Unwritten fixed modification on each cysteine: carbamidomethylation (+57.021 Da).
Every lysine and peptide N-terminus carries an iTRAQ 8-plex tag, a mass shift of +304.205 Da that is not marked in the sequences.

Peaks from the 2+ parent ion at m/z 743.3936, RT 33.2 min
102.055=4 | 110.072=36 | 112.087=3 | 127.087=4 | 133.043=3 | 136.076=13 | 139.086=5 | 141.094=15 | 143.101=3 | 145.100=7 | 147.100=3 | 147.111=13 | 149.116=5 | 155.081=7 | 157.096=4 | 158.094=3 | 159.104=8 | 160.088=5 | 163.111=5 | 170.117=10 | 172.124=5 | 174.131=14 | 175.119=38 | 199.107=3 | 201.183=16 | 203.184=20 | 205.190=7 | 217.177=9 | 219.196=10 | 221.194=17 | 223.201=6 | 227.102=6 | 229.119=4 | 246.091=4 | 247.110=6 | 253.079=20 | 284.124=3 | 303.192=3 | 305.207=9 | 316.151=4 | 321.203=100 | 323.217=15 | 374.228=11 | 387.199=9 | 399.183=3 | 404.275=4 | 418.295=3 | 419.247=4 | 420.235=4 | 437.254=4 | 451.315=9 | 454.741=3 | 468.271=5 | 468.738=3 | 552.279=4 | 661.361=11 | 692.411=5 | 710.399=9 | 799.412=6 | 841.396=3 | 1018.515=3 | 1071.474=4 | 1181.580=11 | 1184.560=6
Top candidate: YELDGTQLSR (speculative, 35%)
Neutral mass: 1484.773 Da
Marked peaks:
y1 175.119
y6 661.361
y9 1018.515
b1 468.271
b3 710.399
y1-NH3 158.094
imm E 102.055
imm R-NH3 112.087
imm Y 136.076

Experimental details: Sample origin: Penaeus vannamei. For digestion, trypsin was used. Analysis was carried out on Q Exactive HF.